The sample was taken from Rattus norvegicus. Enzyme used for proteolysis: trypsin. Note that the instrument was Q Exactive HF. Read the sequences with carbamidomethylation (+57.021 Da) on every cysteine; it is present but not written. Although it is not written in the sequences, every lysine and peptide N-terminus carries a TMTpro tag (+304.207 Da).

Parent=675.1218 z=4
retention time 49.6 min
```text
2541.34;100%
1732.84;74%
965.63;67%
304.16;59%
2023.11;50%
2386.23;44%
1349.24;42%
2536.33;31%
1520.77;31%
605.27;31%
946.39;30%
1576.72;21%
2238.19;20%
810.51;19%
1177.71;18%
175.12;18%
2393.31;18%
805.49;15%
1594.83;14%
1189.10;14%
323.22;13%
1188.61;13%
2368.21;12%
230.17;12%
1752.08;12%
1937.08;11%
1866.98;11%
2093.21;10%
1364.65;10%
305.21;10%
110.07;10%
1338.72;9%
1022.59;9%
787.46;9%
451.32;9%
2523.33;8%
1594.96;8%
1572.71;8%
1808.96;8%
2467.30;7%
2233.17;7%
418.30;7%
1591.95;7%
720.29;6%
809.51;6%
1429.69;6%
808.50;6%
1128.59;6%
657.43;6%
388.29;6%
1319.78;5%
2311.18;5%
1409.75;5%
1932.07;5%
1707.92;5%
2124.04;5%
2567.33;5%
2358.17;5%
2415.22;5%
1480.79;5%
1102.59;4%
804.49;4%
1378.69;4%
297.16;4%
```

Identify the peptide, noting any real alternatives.
IKDPDAAKPEDWDER
Confidence: 99%
Next best: none in contention

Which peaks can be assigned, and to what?
y1	175.12
y2	304.16
tag ion	305.21
b1	418.30
y4	605.27
y5	720.29
int. PDAAK	787.46
y7	946.39
b3	965.63
b5	1177.71
b7	1319.78
precursor^2	1349.24
y8	1378.69
y10	1520.77
y12	1732.84
b8	1752.08
b11	2093.21